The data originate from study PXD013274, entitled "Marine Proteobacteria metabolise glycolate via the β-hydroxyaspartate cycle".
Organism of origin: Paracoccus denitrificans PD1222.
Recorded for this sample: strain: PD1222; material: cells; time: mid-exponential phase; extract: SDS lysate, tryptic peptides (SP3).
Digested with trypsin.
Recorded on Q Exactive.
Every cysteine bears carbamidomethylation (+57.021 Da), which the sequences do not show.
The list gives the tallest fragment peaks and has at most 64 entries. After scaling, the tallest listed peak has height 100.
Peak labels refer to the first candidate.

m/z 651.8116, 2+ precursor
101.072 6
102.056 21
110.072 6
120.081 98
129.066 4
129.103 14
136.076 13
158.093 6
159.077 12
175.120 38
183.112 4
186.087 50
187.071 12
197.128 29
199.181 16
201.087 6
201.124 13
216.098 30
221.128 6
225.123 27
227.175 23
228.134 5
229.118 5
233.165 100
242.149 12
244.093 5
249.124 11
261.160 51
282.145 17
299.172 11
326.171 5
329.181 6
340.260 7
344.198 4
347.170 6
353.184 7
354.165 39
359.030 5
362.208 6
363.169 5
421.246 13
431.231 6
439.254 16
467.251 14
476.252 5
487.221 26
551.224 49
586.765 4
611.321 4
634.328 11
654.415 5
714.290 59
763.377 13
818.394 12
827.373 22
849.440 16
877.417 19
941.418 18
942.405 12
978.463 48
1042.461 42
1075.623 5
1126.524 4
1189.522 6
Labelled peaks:
ion	m/z
y1	175.120
y3	347.170
y5	551.224
y6	714.290
y7	827.373
y8	941.418
y9	1042.461
y10	1189.522
b2	261.160
b3	362.208
b4	476.252
y1-NH3	158.093
y7-CH4SO	763.377
y8-CH4SO	877.417
y9-CH4SO	978.463
b3-H2O	344.198
a2	233.165
internal TN	216.098
internal FT-CO	221.128
internal NL	228.134
internal FT	249.124
internal TNL	329.181
internal FTN	363.169
immonium F	120.081
immonium Y	136.076
Likeliest peptide: IFTNLYGM[+15.9949]GDR (very strong, 99%)
Mods: oxidation on M8; Chemical formula: C57H87N15O18S; Calculated monoisotopic mass: 1301.6074 Da; Error: +0.9 ppm